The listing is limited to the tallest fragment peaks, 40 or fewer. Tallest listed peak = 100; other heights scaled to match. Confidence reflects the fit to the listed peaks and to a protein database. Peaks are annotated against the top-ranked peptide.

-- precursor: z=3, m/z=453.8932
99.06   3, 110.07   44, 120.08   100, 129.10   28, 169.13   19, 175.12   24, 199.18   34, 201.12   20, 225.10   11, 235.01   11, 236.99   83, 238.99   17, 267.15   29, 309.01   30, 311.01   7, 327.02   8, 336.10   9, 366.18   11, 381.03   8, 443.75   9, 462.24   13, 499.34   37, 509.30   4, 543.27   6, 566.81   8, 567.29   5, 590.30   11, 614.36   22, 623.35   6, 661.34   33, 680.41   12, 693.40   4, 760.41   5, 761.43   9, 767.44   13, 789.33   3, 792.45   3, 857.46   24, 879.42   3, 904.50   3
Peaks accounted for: 661.34 y5, 857.46 y7, 175.12 y1, 462.24 y3, 590.30 y4, 760.41 y6
First choice: (+42.01)-SGSTQPVAQTWR
Probability correct: 0.99
Modified residues: acetylation on the N-terminus; Formula: C58H90N18O20; Calculated monoisotopic mass: 1358.6579 Da; Explained intensity: 15%; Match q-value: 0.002; From protein: Nuclear receptor corepressor 2 (Ncor2, Q9WU42)

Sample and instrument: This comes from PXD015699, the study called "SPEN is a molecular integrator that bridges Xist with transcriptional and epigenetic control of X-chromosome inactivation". Species: Mus musculus. Sample details: material: nuclear extract; extract: GFP-trap immunoprecipitate. The enzyme used for digestion was trypsin. How were the spectra acquired? On Q Exactive HF-X, using HCD.